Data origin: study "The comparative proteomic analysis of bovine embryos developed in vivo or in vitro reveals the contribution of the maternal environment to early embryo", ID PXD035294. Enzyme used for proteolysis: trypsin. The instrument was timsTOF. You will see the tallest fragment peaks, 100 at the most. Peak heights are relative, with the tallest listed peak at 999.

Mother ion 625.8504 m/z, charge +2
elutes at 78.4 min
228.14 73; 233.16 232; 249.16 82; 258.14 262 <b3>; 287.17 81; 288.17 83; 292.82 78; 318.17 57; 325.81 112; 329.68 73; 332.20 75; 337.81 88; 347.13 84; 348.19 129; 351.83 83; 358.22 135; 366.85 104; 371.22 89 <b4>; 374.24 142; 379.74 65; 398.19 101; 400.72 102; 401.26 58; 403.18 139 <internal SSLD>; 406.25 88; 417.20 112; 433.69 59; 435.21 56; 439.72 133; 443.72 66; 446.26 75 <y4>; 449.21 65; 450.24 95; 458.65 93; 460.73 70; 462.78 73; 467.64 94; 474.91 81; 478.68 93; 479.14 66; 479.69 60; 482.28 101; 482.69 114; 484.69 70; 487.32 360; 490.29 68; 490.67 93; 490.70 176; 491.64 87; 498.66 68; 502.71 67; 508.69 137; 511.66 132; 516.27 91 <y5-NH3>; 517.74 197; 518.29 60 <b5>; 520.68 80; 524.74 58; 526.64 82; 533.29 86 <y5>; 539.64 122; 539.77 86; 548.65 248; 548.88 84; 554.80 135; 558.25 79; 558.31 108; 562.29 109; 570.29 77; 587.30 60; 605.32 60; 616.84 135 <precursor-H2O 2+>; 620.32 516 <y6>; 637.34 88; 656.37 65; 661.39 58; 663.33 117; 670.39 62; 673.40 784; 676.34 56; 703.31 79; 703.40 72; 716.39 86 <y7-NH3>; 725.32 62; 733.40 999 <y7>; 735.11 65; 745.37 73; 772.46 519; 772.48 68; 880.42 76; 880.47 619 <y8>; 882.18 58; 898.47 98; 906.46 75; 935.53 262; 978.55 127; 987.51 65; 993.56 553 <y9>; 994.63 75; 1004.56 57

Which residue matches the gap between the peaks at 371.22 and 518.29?
The residue mass of phenylalanine (F) is 147.07, which matches the gap of 147.07.

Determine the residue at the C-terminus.
It is lysine (K).

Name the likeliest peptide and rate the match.
SGILFLSSLDAK [secure, 99%]

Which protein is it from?
DnaJ homolog subfamily C member 10 (DNAJC10, F1N151), residues 326 to 337.

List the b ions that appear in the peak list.
b3, b4 and b5.

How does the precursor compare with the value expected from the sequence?
Calculation gives m/z 625.8532, hence an error of -4.4 ppm.

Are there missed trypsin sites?
Missed cleavages: none.